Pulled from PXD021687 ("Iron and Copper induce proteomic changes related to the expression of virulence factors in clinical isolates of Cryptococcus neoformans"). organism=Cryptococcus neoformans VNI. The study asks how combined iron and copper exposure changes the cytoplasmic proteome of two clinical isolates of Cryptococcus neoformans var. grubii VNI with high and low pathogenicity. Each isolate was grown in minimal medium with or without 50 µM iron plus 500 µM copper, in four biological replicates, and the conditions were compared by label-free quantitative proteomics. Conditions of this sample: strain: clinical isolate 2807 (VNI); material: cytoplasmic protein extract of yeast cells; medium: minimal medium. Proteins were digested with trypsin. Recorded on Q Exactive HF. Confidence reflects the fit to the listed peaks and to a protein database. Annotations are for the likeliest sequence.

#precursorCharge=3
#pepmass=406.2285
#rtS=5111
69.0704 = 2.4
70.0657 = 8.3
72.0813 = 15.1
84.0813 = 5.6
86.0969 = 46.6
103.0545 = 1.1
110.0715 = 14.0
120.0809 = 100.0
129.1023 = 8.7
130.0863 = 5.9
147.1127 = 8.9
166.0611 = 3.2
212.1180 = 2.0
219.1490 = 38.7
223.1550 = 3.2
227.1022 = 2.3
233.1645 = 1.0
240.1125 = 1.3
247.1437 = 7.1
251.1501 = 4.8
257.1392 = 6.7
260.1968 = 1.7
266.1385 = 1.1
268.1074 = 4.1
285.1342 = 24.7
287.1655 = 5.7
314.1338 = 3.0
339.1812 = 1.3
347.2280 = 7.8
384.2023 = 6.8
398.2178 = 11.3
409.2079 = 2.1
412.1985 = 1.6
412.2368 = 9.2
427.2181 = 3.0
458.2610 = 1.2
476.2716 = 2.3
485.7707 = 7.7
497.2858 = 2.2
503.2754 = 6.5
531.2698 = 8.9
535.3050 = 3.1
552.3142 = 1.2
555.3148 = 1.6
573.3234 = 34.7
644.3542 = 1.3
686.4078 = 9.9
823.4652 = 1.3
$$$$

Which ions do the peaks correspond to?
P immonium (70.0657), V immonium (72.0813), K-NH3 immonium (84.0813), L/I immonium (86.0969), H immonium (110.0715), F immonium (120.0809), y_1-H2O (129.1023), y_1-NH3 (130.0863), y_1 (147.1127), a_2 (219.1490), internal HI-CO (223.1550), internal PE (227.1022), b_2 (247.1437), internal HI (251.1501), internal FH-CO (257.1392), y_2 (260.1968), b_4(2+) (266.1385), internal FH (285.1342), y_5(2+) (287.1655), internal PES (314.1338), y_3 (347.2280), internal VFH (384.2023), internal FHI (398.2178), y_7(2+) (412.2368), internal IPES (427.2181), y_4-H2O (458.2610), y_4 (476.2716), y_8(2+) (485.7707), internal VFHI (497.2858), a_4 (503.2754), b_4 (531.2698), y_9(2+) (535.3050), y_5-H2O (555.3148), y_5 (573.3234), b_5 (644.3542), y_6 (686.4078), y_7 (823.4652)

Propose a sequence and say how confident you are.
FVFHIPESLK, almost certain, 99%

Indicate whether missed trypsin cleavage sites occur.
No.

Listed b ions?
b2, b4 and b5.

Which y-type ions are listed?
y1, y2, y3, y4, y5, y6, y7, y8 and y9.